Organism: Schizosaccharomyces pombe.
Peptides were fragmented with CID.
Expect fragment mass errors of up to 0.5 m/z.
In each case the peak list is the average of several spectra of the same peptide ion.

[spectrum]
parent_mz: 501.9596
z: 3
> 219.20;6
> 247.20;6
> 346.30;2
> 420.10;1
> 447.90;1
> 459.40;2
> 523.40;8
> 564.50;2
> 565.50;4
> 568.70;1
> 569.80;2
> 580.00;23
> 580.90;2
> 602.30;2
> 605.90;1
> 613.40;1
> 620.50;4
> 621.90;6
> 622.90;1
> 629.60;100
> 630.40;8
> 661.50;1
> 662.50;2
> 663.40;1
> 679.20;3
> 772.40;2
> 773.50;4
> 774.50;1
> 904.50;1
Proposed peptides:
  FVVIASERDLARK [0.99]
PTMs: none | Bonds covered: 5 of 12 | Protein's organism: Schizosaccharomyces pombe | Stretches of unproven order: A5-R8, D9-K13
Fragment ions:
* 602.30 = y5
* 523.40 = y9²⁺
* 580.00 = y10²⁺
* 629.60 = y11²⁺
* 679.20 = y12²⁺
* 247.20 = b2
* 620.50 = y11-H2O²⁺
* 219.20 = a2